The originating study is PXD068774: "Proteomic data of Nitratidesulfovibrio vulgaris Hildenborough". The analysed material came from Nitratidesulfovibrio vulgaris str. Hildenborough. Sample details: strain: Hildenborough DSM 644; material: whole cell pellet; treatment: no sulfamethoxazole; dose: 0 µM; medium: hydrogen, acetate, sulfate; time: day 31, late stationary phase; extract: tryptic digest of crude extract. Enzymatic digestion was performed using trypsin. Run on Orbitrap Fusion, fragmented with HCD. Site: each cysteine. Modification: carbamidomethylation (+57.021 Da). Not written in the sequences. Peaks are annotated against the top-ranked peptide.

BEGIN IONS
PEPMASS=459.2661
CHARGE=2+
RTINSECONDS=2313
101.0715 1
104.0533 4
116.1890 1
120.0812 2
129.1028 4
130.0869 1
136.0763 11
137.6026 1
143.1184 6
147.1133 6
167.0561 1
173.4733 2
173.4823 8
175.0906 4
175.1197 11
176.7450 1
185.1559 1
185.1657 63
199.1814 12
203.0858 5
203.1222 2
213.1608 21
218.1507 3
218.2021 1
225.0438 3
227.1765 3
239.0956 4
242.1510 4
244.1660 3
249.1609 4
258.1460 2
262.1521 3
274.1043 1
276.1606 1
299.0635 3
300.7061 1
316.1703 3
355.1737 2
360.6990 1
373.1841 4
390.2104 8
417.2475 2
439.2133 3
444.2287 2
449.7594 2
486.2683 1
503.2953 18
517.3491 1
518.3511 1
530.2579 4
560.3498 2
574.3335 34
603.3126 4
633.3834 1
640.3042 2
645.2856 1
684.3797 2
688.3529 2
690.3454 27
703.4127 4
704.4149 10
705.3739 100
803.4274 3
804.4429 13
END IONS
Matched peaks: imm. Q at 101.0715, imm. M at 104.0533, int MA-CO at 175.0906, y1 at 175.1197, a2 at 185.1657, int MA at 203.0858, b2 at 213.1608, int LQ at 242.1510, y2 at 262.1521, int MAL at 316.1703, y3-NH3 at 373.1841, y3 at 390.2104, int MALQ at 444.2287, y4-NH3 at 486.2683, y4 at 503.2953, y5 at 574.3335, y6-NH3 at 688.3529, y6 at 705.3739, y7 at 804.4429
Putative peptide: LVMALQSR
Estimated probability: 0.99
Modifications: none; Error: +1.3 ppm; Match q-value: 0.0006; Protein match: Cation-transporting ATPase, E1-E2 family (DVU_1993, Q72AJ9); Location: 640-647; Species: Nitratidesulfovibrio vulgaris; Measured neutral mass: 916.518 Da; Order not shown by the fragments: none